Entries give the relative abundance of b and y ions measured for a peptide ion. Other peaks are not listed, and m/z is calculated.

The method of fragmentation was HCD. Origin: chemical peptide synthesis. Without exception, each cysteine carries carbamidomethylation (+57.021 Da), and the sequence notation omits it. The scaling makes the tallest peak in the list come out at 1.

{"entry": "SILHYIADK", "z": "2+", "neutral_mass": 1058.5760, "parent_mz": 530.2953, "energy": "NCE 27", "moz": [147.113,201.123,262.140,314.207,333.177,373.695,430.237,446.261,451.266,486.779,609.324,614.330,727.414,746.383,798.451,859.467,913.478,972.551], "rel": [0.21,0.52,0.13,0.08,0.13,0.33,1.00,0.12,0.17,0.10,0.44,0.14,0.12,0.60,0.09,0.62,0.18,0.01], "label": ["y1+","b2+","y2+","b3+","y3+","y6++","y7++","y4+","b4+","y8++","y5+","b5+","b6+","y6+","b7+","y7+","b8+","y8+"]}

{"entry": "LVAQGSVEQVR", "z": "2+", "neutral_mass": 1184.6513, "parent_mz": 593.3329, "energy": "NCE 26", "moz": [175.119,213.160,274.187,284.197,402.246,412.255,451.738,469.277,487.257,531.289,536.791,556.309,630.357,717.389,774.410,902.469,973.506], "rel": [0.16,0.75,0.05,0.23,0.07,0.11,0.19,0.04,0.61,0.21,0.07,0.03,0.12,0.20,1.00,0.28,0.79], "label": ["y1+","b2+","y2+","b3+","y3+","b4+","y8++","b5+","y9++","y4+","y10++","b6+","y5+","y6+","y7+","y8+","y9+"]}

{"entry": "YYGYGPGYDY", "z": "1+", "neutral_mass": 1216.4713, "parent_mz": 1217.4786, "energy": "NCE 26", "moz": [182.081,297.108,327.134,384.155,460.171,517.193,547.219,604.240,614.246,671.267,701.293,758.314,834.330,891.352,921.378,1036.405,1054.415], "rel": [0.01,0.02,0.03,0.06,0.03,0.01,0.02,0.03,1.00,0.91,0.03,0.09,0.16,0.20,0.13,0.11,0.05], "label": ["y1+","y2+","b2+","b3+","y3+","y4+","b4+","b5+","y5+","y6+","b6+","b7+","y7+","y8+","b8+","b9+","y9+"]}